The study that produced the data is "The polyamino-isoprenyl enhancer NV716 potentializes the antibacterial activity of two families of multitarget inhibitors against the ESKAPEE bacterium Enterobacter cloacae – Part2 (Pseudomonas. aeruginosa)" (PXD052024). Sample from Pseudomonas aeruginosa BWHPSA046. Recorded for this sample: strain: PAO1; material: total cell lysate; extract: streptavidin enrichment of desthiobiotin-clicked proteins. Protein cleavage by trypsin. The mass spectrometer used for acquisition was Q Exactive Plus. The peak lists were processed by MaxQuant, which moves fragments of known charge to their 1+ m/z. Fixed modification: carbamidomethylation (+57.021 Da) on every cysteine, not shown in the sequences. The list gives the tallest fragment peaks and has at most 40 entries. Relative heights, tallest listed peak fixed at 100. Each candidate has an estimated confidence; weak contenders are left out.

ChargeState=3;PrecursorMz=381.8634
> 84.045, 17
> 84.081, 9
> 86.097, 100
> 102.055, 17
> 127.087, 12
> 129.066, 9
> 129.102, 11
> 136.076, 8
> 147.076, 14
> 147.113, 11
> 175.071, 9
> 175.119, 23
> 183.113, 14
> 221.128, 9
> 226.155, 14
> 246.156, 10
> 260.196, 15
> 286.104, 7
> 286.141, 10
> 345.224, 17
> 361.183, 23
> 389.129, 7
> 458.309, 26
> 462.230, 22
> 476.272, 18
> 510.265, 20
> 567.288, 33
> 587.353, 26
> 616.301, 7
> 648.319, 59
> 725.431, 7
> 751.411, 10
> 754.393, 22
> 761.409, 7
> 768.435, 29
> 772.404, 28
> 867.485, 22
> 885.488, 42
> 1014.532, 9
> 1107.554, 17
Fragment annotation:
175.119,y1+
361.183,y3+
462.230,y4+
616.301,y6+
772.404,y7+
885.488,y8+
1014.532,y9+
754.393,y7-H2O+
867.485,y8-H2O+
510.265,b4-H2O+
567.288,b5-H2O+
102.055,a1+
84.045,E-H2O immonium
86.097,L/I immonium
Potential peptides:
1) EELRGPTGER, firm
Mods: none
Matched intensity: 50%
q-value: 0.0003